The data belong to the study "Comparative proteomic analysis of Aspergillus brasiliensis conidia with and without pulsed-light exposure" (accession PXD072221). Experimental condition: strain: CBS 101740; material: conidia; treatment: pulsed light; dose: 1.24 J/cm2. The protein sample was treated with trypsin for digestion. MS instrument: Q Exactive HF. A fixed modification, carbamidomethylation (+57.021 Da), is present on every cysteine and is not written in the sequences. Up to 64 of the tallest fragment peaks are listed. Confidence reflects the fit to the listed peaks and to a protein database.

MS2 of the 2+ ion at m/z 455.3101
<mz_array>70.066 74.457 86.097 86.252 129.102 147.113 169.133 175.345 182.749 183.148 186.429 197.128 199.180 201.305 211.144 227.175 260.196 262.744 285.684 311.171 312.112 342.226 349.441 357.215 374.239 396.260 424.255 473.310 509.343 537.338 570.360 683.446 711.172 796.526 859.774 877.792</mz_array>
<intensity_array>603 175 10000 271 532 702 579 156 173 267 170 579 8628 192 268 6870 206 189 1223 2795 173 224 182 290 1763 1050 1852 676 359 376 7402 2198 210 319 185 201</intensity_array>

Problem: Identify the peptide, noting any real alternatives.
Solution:
1. LLIPVNLK | 99%

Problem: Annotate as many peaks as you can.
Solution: 70.07: immonium P, 86.10: immonium L/I, 129.10: y1-H2O, 147.11: y1, 169.13: internal PV-CO, 183.15: internal IP-CO, 197.13: internal PV, 199.18: a2, 211.14: internal IP, 227.18: b2, 260.20: y2, 285.68: y5^2, 311.17: internal PVN, 342.23: y6^2, 357.22: y3-NH3, 374.24: y3, 424.26: internal IPVN, 473.31: y4, 570.36: y5, 683.45: y6, 796.53: y7

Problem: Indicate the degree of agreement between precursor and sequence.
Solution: The deviation from the calculated m/z of 455.3102 is -0.3 ppm.

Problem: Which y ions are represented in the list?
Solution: y1, y2, y3, y4, y5, y6 and y7.